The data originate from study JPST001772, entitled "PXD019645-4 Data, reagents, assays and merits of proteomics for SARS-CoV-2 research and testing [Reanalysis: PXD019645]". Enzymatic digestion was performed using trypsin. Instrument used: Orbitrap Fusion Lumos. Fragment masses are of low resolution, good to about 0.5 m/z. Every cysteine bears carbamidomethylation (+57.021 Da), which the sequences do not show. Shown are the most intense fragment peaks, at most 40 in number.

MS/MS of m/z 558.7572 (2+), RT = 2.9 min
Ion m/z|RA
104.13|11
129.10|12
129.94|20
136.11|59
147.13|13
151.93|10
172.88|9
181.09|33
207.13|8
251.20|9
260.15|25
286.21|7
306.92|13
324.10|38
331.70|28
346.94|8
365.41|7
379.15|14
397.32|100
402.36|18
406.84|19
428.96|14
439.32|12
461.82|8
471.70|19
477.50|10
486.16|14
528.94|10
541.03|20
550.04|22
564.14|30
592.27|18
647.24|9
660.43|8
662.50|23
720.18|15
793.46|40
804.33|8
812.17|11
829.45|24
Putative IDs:
- YCMHQHLK (0.99)
Mods: only the fixed ones
Formula: C48H73N15O12S2
Monoisotopic mass: 1115.5005 Da
Precursor mass error: -0.5 ppm
Explained intensity: 46%
Observed mass: 1115.500 Da
Residues the ladder does not order: none
Fragment assignments:
104.13 → imm(M)
129.10 → y1-18
147.13 → y1
260.15 → y2
324.10 → b2
331.70 → y5^2
397.32 → y3
477.50 → y7^2
550.04 → parent-18^2
592.27 → b4
662.50 → y5
720.18 → b5
793.46 → y6